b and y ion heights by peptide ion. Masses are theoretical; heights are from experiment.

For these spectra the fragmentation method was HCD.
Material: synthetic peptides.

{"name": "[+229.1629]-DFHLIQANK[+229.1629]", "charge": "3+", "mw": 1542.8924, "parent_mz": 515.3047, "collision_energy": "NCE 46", "mz_array": [492.266, 345.197, 629.324, 315.166, 561.356, 376.276, 490.319, 689.414, 742.409, 371.708, 802.498], "intensity_array": [100.0, 71.0, 53.0, 26.0, 19.0, 17.0, 16.0, 8.0, 4.0, 3.0, 2.0], "ann": ["b2", "b1", "b3", "b3^2", "y3", "y1", "y2", "y4", "b4", "b4^2", "y5"]}

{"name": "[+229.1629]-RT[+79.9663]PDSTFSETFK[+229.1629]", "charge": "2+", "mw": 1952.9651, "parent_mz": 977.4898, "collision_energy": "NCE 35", "mz_array": [1175.615, 1387.694, 376.276, 624.392, 523.344, 386.271, 779.365, 840.466, 987.535, 753.434, 1088.583], "intensity_array": [100.0, 99.0, 96.0, 62.0, 48.0, 45.0, 40.0, 28.0, 20.0, 19.0, 15.0], "ann": ["y8", "y10", "y1", "y3", "y2", "b1", "b4", "y5", "y6", "y4", "y7"]}

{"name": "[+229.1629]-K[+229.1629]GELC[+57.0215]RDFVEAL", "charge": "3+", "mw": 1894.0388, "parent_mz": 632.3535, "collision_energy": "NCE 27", "mz_array": [846.961, 203.139, 132.102, 387.250, 882.479, 659.371, 294.218, 601.858, 782.440, 732.905, 1122.561, 443.792, 322.728], "intensity_array": [100.0, 77.4, 61.3, 51.6, 45.2, 41.9, 35.5, 32.3, 32.3, 16.1, 16.1, 12.9, 6.5], "ann": ["b10^2", "y2", "y1", "b3^2", "b11^2", "b7^2", "b1^2", "b6^2", "b9^2", "b8^2", "y9", "b4^2", "b2^2"]}

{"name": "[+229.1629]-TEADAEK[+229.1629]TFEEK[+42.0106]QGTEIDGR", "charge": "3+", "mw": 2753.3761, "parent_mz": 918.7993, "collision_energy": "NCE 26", "mz_array": [232.140, 1262.129, 646.325, 1055.037, 855.435, 1004.517, 1148.069, 790.914, 940.488, 460.251, 602.335, 652.859, 726.393, 846.404, 747.363, 1290.640, 954.997, 1174.570, 331.218, 347.167, 875.422, 175.119, 531.298, 1212.590], "intensity_array": [100.0, 58.0, 44.0, 34.0, 23.0, 19.0, 17.0, 16.0, 15.0, 14.0, 13.0, 13.0, 12.0, 12.0, 11.0, 10.0, 9.0, 8.0, 7.0, 7.0, 6.0, 5.0, 5.0, 5.0], "ann": ["y2", "b18^2", "b4", "y16^2", "b11^2", "b13^2", "y18^2", "b10^2", "b12^2", "y4", "b7^2", "b8^2", "b9^2", "b6", "y7", "b19^2", "y14^2", "y10", "b1", "y3", "y8", "y1", "b3", "y19^2"]}